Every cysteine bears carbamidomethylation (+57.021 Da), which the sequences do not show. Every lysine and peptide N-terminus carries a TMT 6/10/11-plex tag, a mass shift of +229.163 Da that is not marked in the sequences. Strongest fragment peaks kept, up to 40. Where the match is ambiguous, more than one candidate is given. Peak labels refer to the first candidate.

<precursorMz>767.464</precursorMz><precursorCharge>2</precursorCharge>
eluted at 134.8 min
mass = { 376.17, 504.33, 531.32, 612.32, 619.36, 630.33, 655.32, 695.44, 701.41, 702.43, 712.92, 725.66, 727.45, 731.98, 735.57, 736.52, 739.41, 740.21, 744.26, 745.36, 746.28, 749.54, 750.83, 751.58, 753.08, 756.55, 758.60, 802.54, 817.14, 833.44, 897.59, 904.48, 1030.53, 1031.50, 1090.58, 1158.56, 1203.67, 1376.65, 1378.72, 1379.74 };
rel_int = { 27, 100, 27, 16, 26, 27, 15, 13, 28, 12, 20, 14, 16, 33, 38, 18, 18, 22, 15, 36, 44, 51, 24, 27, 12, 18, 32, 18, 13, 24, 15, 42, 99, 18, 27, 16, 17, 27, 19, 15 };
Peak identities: 376.17 y_1 +K, 504.33 y_3 +GA, 619.36 y_4 +D, 833.44 y_6 +TL, 904.48 y_7 +A, 1090.58 y_9 +SV, 1203.67 y_10 +I, 531.32 b_3 +TIS, 630.33 b_4 +V, 701.41 b_5 +A, 802.54 b_6 +T, 1030.53 b_8 +LD, 1158.56 b_10 +GA, 612.32 b_4-H2O, 897.59 b_7-H2O, 758.60 parent-H2O++, 702.43 b_5 isotope, 1031.50 b_8 isotope
Interpretation: TISVATLDGAK
Confidence in the match: 99%
Mods: only the fixed ones
Share of listed intensity explained: 53%
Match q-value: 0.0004
Protein: Very low-density lipoprotein receptor (Vldlr, P98156)
Neutral mass: 1532.913 Da
Residues the ladder does not order: G9-A10

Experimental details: The analysed material came from Mus musculus. The study tests whether alternative complement pathway factor B (Cfb) is needed for sub-RPE deposit formation in Efemp1 R345W knock-in mice, a model with features of age-related macular degeneration. Eye proteomes from aged mice of different genotypes were compared by TMT11 multiplexed quantitative proteomics. All runs are fractions of one pooled labelled sample. Digestion: trypsin. Fragmentation: CID; instrument: Orbitrap Fusion Lumos. Fragments were measured at unit resolution, so match them within 0.5 m/z.